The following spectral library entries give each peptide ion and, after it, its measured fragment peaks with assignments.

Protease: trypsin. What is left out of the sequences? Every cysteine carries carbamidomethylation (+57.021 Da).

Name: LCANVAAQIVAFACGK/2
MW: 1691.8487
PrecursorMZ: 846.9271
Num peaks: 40
262.12 48
274.12 90 b2
328.21 53
345.16 49 b3
441.27 55
445.18 94 int. CANV
452.24 43
513.25 46
530.23 85
530.27 140 a5
531.24 94
540.21 50
541.24 83 b5-NH3
541.33 43
554.35 51
558.26 258 b5
572.32 55
582.26 204 y5
584.28 76
587.26 58
614.28 63
629.30 120 b6
653.31 269 y6
700.34 57 b7
708.34 46
716.89 43
752.37 364 y7
790.89 78
794.40 66
828.40 120 b8
839.44 76
849.98 53
941.48 121 b9
993.50 91 y9
1064.57 74 y10
1065.56 183
1135.59 523 y11
1677.83 86
1677.85 95
1692.85 999
Match confidence: firm, 99%

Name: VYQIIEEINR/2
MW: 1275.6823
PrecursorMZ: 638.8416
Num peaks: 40
263.13 117
281.17 68
298.13 276
306.15 68
316.14 171
360.19 164
362.20 66
382.13 75
391.19 471 b3
473.28 358
476.27 69
479.17 66
485.25 84
504.27 274 b4
507.16 69
524.25 87
533.27 64
544.75 65
572.34 114
574.24 81
589.31 140 y9^2
617.36 124 b5
622.79 82
628.31 87
660.33 436 y5
671.26 75
687.37 630
693.27 112
707.28 104
773.41 999 y6
816.41 373
886.50 619 y7
963.49 182
996.54 325 y8-H2O
1014.55 660 y8
1060.55 252
1078.52 150
1160.59 132 y9-NH3
1165.55 242
1275.56 146
Match confidence: firm, 99%

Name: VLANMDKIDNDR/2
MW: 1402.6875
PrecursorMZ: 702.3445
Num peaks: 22
353.22 13
361.11 12 int. NMD
503.73 30 y8^2
519.21 49 y4
529.28 10 b5
531.23 16
560.75 17 y9^2
561.25 18 y9^2 13C
596.27 48 y10^2
632.29 50 y5
641.81 10
650.35 21
652.81 52 y11^2
693.84 31 prec-NH3^2
760.39 54 y6
875.41 11 y7
875.44 15
876.42 12 y7 13C
1120.50 14 y9
1191.53 93 y10
1298.64 76
1403.68 999 prec
Match confidence: firm, 99%